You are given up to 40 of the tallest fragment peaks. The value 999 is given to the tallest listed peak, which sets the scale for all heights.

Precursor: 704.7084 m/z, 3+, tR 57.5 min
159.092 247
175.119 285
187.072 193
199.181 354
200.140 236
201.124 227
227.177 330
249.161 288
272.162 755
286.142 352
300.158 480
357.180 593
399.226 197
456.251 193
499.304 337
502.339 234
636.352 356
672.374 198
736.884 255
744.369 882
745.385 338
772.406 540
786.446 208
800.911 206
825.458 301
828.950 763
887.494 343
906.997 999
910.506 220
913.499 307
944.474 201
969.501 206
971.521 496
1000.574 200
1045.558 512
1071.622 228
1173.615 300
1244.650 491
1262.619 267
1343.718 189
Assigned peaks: 175.119 [y1], 502.339 [y4], 1045.558 [y8], 1173.615 [y9], 1244.650 [y10], 1343.718 [y11], 672.374 [y11++], 736.884 [y12++], 772.406 [y13++], 828.950 [y14++], 906.997 [y16++], 971.521 [y17++], 300.158 [b2], 357.180 [b3], 456.251 [b4], 969.501 [b17++], 272.162 [a2], 187.072 [int. EG], 199.181 [int. LI-CO], 227.177 [int. LI], 286.142 [int. EGV], 399.226 [int. EGVL]
Best hit: (+57.02)-LEGVLAEVAQHYQDTLIR
Match confidence: uncertain
Runners-up: LE(+57.02)GVLAEVAQHYQDTLIR - outside chance
The peaks do not settle the modification site.

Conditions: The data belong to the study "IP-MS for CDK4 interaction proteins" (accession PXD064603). Sampled organism(s): Homo sapiens. Flag immunoprecipitation-mass spectrometry was used to find proteins that interact with CDK4, seeking deubiquitinases that control CDK4 stability. HEK-293T cells were transfected with Flag-tagged CDK4 or an empty Flag vector and the anti-Flag pull-downs were compared. The sample: strain: HEK-293T; material: cells; genotype: Flag empty vector; treatment: anti-Flag immunoprecipitation; time: 48 h after transfection; extract: Flag M2-agarose pull-down, SDS-PAGE. enzyme=trypsin. Fragment spectra were generated by HCD and measured on Orbitrap Fusion Lumos.